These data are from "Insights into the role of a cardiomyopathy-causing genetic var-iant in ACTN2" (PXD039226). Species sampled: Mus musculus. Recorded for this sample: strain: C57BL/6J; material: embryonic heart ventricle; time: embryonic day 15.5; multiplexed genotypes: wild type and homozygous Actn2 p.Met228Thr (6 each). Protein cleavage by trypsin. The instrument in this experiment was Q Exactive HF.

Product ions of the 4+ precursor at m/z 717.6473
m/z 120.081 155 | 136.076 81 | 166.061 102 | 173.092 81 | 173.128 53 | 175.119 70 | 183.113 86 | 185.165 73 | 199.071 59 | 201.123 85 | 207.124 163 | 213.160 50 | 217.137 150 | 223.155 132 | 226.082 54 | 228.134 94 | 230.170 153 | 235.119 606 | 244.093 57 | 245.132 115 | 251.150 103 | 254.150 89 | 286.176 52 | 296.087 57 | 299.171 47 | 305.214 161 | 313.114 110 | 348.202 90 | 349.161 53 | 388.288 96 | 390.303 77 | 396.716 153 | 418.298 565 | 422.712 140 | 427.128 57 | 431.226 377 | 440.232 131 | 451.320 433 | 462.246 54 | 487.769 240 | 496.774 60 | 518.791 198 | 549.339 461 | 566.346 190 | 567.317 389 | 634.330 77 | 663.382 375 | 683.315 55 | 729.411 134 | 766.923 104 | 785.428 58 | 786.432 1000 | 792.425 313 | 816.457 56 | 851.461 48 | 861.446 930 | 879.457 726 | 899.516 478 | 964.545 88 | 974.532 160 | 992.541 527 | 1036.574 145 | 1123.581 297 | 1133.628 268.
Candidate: (tmtpro)-LMNESLMLVTALNPHIGYDK(tmtpro)
Match confidence: 0.99
PTMs: a TMTpro tag on the N-terminus and a TMTpro tag on K20 | Theoretical neutral mass: 2866.5582 Da | Explained intensity: 83% | Cleavages seen: 16 of 19 | Precursor neutral mass: 2866.560 Da | Residues the ladder does not order: T10-N13
What each peak is: 451.320 -> y1; 566.346 -> y2; 729.411 -> y3; 786.432 -> y4; 899.516 -> y5; 1036.574 -> y6; 518.791 -> y6²⁺; 1133.628 -> y7; 567.317 -> y7²⁺; 766.923 -> y11²⁺; 816.457 -> y12²⁺; 418.298 -> b1; 549.339 -> b2; 663.382 -> b3; 792.425 -> b4; 879.457 -> b5; 992.541 -> b6; 1123.581 -> b7; 861.446 -> b5-H2O; 974.532 -> b6-H2O; 390.303 -> a1; 851.461 -> a5; 964.545 -> a6; 173.092 -> int(TA); 173.128 -> int(SL-CO); 183.113 -> int(SL-H2O); 185.165 -> int(LV-CO); 201.123 -> int(SL); 207.124 -> int(PH-CO); 213.160 -> int(LV); 217.137 -> int(LM-CO); 223.155 -> int(HI-CO); 226.082 -> int(NE-H2O); 228.134 -> int(LN); 235.119 -> int(PH); 244.093 -> int(NE); 245.132 -> int(LM); 251.150 -> int(HI); 286.176 -> int(TAL); 299.171 -> int(ALN); 348.202 -> int(PHI); 349.161 -> int(NPH); 462.246 -> int(LNPH); 683.315 -> int(PHIGYD); 136.076 -> Imm-Y; 305.214 -> intact tag